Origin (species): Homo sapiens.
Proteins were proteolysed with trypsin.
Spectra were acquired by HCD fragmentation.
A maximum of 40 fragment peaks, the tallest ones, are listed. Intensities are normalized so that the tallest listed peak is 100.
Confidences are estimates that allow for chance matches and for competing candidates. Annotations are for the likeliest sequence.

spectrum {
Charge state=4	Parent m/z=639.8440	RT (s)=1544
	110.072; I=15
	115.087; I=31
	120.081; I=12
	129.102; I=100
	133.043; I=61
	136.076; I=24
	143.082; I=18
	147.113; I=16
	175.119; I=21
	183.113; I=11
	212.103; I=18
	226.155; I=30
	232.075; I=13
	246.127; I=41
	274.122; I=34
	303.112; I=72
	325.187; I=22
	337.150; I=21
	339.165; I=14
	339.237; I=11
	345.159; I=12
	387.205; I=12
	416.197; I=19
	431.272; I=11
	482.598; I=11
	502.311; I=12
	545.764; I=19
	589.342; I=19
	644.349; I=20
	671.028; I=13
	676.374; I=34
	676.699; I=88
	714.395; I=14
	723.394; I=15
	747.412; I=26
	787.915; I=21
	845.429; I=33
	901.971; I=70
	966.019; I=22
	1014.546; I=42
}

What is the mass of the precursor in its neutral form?
By the relation M = (m/z − 1.00728) × 4, M is 2555.347 Da.

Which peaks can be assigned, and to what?
175.119: y1
431.272: y3
502.311: y4
589.342: y5
676.374: y6
747.412: y7
723.394: y13^2+
482.598: y13^3+
787.915: y14^2+
845.429: y15^2+
901.971: y16^2+
966.019: y17^2+
644.349: y17^3+
1014.546: y18^2+
676.699: y18^3+
714.395: y19^3+
143.082: b2
303.112: b3
416.197: b4
115.087: a2
226.155: PK internal
232.075: AC[+57.0215] internal
246.127: C[+57.0215]L-CO internal
274.122: C[+57.0215]L internal
339.237: LPK internal
345.159: AC[+57.0215]L internal
387.205: C[+57.0215]LL internal
133.043: immonium C(cam)

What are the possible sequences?
AAC[+57.0215]LLPKLDELRDEGKASSAKQR, 0.99

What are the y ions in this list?
y1, y3, y4, y5, y6, y7, y13, y14, y15, y16, y17, y18 and y19.

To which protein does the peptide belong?
Albumin (ALB, P02768), residues 199 to 221.